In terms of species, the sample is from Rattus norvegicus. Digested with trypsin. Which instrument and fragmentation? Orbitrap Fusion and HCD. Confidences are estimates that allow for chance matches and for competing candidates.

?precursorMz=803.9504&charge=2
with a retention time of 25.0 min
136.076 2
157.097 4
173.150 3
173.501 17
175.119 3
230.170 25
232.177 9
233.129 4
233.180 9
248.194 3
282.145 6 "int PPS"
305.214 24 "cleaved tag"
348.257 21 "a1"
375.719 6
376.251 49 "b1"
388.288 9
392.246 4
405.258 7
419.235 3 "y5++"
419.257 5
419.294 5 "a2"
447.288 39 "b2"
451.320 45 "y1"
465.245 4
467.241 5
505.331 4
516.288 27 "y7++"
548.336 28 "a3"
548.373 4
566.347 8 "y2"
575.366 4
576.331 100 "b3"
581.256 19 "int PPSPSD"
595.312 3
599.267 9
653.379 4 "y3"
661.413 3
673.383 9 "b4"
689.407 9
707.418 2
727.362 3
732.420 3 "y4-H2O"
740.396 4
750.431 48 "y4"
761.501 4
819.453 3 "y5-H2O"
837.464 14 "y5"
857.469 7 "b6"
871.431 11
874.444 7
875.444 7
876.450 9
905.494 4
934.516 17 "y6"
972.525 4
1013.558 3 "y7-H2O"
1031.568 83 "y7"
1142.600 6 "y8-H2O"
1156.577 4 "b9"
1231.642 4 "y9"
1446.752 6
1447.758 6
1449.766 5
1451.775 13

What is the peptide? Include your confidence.
[TMTpro]-AAEPPSPSDK[TMTpro] (near certain)

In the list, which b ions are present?
b1, b2, b3, b4, b6 and b9.

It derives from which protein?
ATP-dependent RNA helicase SUPV3L1, mitochondrial (Supv3l1, Q5EBA1), residues 717 to 726.